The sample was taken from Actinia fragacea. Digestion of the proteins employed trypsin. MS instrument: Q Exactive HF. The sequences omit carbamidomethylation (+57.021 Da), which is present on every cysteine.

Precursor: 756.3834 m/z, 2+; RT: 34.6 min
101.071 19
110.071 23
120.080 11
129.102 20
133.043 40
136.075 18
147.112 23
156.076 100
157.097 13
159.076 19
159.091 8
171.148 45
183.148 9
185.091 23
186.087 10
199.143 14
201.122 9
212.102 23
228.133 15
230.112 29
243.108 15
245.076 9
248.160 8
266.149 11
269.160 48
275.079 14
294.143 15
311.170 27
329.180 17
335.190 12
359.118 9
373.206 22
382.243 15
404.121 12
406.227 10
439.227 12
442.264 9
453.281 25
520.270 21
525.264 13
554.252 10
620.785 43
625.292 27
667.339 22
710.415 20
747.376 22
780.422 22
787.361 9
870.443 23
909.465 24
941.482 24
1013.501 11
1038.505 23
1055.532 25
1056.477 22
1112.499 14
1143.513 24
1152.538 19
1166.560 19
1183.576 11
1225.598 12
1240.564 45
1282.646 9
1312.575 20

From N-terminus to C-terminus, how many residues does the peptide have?
14 residues in total.

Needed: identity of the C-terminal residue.
The residue is histidine (H).

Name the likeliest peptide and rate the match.
QTVQNACGTVAIIH
P(correct): 99%

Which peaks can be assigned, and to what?
101.071  a1
110.071  H immonium
133.043  C(cam) immonium
156.076  y1
159.076  GT internal
186.087  NA internal
201.122  TV internal
212.102  b2-H2O
228.133  VQ internal
230.112  b2
243.108  QN internal
269.160  y2
311.170  b3-H2O
329.180  b3
382.243  y3
439.227  b4-H2O
453.281  y4
554.252  b5-NH3
625.292  b6-NH3
710.415  y7
747.376  precursor-H2O(2+)
870.443  y8
941.482  y9
1038.505  y10-NH3
1055.532  y10
1112.499  b11-H2O
1166.560  y11-NH3
1183.576  y11
1225.598  b12-H2O
1282.646  y12

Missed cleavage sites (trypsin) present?
Count: 0.

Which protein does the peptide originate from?
Ubiquitin carboxyl-terminal hydrolase (LOC116287341, A0A6P8H347, Actinia tenebrosa), residues 90 to 103.

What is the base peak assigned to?
m/z 156.076 corresponds to y1, i.e. the last residue (H), charge 1+.